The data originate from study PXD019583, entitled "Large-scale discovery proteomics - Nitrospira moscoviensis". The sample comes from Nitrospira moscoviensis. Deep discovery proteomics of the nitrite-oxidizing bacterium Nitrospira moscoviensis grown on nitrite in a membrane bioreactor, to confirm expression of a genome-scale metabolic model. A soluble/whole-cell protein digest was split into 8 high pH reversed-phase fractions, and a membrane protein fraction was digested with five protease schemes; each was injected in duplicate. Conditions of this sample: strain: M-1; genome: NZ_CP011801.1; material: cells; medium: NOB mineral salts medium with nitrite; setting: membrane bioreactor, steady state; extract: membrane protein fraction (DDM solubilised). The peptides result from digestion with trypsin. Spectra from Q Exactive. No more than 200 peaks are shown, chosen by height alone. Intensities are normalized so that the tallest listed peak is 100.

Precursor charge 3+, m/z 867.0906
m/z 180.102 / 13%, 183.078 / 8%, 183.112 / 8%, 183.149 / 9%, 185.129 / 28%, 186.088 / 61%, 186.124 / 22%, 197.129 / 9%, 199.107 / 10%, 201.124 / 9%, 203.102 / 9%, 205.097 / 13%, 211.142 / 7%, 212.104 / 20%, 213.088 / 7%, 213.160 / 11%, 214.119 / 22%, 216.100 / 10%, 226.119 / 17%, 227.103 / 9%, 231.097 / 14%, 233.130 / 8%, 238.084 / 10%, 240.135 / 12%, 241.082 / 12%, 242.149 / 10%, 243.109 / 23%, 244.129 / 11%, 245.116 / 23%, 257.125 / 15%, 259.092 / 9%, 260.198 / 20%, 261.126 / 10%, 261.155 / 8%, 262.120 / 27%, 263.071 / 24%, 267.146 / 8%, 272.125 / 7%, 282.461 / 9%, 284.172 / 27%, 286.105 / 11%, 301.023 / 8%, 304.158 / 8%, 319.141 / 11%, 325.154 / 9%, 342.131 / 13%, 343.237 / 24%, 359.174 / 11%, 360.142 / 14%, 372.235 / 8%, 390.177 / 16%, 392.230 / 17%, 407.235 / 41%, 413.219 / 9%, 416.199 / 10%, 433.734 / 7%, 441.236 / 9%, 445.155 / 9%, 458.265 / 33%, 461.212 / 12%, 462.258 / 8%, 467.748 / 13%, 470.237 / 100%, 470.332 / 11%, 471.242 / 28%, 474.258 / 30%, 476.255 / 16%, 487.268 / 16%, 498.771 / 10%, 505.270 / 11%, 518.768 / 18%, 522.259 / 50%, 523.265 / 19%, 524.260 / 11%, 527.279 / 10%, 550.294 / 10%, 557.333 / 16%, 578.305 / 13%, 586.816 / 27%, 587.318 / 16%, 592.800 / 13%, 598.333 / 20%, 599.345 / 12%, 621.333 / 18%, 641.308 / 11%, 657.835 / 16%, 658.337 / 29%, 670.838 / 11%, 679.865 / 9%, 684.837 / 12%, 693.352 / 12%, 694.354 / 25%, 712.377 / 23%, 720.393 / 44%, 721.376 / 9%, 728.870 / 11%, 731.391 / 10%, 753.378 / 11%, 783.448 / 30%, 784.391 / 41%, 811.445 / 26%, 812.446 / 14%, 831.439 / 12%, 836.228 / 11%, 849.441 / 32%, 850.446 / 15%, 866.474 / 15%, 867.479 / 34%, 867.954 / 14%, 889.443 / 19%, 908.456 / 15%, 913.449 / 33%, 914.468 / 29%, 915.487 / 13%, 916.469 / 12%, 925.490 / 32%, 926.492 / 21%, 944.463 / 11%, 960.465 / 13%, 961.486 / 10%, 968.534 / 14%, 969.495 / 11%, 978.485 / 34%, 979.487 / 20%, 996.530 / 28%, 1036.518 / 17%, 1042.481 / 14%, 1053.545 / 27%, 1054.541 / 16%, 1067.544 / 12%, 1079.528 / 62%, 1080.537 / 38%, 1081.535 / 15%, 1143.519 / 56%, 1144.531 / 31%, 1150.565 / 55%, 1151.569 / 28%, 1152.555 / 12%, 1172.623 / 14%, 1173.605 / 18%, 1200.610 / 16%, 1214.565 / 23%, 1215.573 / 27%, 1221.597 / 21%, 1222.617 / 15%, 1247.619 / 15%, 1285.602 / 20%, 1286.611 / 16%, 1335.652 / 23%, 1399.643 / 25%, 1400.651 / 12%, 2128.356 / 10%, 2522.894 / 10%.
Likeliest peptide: [Formyl]-VRADKNVNAGFNAATEEYVDM[Oxidation]IK 85%
Chemical formula: C111H175N31O39S | Theoretical neutral mass: 2598.2384 Da | Error: +4.4 ppm | From protein: Chaperonin GroEL (groEL, A0A0K2G9S5) | Position in protein: 467-489 | Measured neutral mass: 2598.250 Da
Fragment assignments:
mz,ion
470.237,b4
1079.528,y9-CH4SO
1143.519,y9
1150.565,y10-CH4SO
522.259,y4
720.393,y6-CH4SO
784.391,y6
407.235,y3
1080.537,y9-CH4SO+i
978.485,y8-CH4SO
458.265,y4-CH4SO
849.441,y7-CH4SO
925.490,b8
1144.531,y9+i
783.448,a7
471.242,b4+i
1151.569,y10-CH4SO+i
996.530,b9
1215.573,y10+i
284.172,b2
1053.545,b10
811.445,b7
1399.643,y12
343.237,y3-CH4SO
1214.565,y10
243.109,internal NAG
1335.652,y12-CH4SO
712.377,b6
1221.597,y11-CH4SO
926.492,b8+i
598.333,b5
1285.602,y11
260.198,y2
979.487,y8-CH4SO+i
523.265,y4+i
518.768,b10-NH3²⁺
621.333,y5
226.119,internal AAT-H2O
1036.518,b10-NH3
1200.610,b11
557.333,y5-CH4SO
390.177,internal NAGF
1286.611,y11+i
657.835,b12²⁺
1054.541,b10+i
257.125,internal NAA
850.446,y7-CH4SO+i
908.456,b8-NH3
1081.535,y9-CH4SO+2i
1172.623,a11
812.446,b7+i
968.534,a9
1042.481,y8
360.142,internal TEE
342.131,internal TEE-H2O
1400.651,y12+i
693.352,b13²⁺
684.837,b13-NH3²⁺
728.870,b14²⁺
244.129,internal AAT
319.141,internal GFN
498.771,b9²⁺
527.279,b10²⁺
267.146,b2-NH3